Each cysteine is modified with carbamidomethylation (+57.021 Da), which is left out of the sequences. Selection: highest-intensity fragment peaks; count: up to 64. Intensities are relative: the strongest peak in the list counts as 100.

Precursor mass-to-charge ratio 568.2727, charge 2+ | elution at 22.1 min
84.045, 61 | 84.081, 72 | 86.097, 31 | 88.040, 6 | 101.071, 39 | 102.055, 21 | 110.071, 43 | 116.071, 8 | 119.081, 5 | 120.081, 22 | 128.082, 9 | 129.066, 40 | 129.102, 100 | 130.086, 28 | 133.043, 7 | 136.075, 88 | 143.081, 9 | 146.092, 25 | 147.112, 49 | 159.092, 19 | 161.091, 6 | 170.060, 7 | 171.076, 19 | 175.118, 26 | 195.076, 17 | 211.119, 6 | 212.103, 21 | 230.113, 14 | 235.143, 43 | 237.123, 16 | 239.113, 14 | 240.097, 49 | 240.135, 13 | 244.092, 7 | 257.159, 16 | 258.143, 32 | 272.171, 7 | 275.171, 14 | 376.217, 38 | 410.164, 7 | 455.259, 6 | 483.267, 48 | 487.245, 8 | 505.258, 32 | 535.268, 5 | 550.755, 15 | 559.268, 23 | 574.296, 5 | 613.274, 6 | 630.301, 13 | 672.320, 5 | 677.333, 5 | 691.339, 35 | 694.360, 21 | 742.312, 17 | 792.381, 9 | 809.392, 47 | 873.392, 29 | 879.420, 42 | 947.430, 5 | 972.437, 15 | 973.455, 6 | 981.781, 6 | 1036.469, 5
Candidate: QQSTWETQK
P(correct): 0.99
Modified residues: none; Theoretical neutral mass: 1134.5306 Da; Error: +0.3 ppm; Explained intensity: 49%; Measured neutral mass: 1134.531 Da; Residues the ladder does not order: none
Explained peaks: imm. E-18 (84.045), imm. K-17 (84.081), a(1) (101.071), imm. E (102.055), y(1)-18 (129.102), y(1)-17 (130.086), y(1) (147.112), imm. W (159.092), b(2)-18 (239.113), b(2)-17 (240.097), y(2)-18 (257.159), y(2)-17 (258.143), y(2) (275.171), y(3) (376.217), y(4)-18 (487.245), y(4) (505.258), p-18^2 (559.268), b(5)-18 (613.274), y(5) (691.339), b(6)-18 (742.312), y(6) (792.381), y(7) (879.420)

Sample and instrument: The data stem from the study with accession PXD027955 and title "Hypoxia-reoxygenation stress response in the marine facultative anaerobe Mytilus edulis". The sample under study is from Mytilus edulis. Conditions of this sample: material: digestive gland mitochondria; extract: phosphoprotein enrichment; treatment: hypoxia-reoxygenation (10 min anoxia, 15 min reoxygenation). Digest: trypsin. Acquired on Q Exactive.